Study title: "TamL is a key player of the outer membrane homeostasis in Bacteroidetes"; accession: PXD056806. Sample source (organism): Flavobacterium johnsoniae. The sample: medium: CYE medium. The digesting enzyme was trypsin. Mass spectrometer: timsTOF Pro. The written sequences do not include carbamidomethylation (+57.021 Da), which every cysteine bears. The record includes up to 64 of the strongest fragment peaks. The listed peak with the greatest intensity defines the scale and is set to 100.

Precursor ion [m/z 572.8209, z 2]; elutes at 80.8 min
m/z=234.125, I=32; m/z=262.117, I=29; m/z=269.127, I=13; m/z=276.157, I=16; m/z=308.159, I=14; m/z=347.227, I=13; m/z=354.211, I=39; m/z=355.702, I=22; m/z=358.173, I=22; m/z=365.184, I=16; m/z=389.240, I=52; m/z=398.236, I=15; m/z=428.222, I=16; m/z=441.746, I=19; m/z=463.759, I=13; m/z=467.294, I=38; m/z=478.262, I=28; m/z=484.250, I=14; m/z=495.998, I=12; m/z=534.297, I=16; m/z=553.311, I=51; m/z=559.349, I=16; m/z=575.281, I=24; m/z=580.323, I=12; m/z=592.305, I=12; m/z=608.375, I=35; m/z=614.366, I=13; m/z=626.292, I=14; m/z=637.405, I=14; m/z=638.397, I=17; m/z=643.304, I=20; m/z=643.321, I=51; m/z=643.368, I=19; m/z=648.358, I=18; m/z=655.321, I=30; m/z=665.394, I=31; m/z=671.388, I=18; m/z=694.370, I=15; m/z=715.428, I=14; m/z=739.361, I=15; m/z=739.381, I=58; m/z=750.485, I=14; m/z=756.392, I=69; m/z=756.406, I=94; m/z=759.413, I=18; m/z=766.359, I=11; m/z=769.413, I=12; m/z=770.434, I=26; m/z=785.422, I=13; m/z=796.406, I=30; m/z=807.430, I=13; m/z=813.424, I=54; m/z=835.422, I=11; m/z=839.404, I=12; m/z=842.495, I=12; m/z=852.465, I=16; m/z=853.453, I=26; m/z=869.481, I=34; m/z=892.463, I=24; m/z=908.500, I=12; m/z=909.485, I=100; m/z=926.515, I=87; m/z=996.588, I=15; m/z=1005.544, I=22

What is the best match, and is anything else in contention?
- FNLPNGLLGIS - 0.99

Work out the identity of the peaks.
| m/z | ion |
|---|---|
| 276.157 | y3 +GIS |
| 389.240 | y4 +L |
| 559.349 | y6 +GL |
| 770.434 | y8 +PN |
| 262.117 | b2 +FN |
| 643.321 | b6 |
| 756.406 | b7 +L |
| 869.481 | b8 +L |
| 926.515 | b9 +G |
| 358.173 | b3-NH3 |
| 626.292 | b6-NH3 |
| 739.381 | b7-NH3 |
| 852.465 | b8-NH3 |
| 908.500 | b9-H2O |
| 909.485 | b9-NH3 |
| 234.125 | a2 |
| 269.127 | int(PNG) |

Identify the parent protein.
DUF3570 domain-containing protein (SAMN05444388_12510, A0A1M5W928), residues 352 to 362.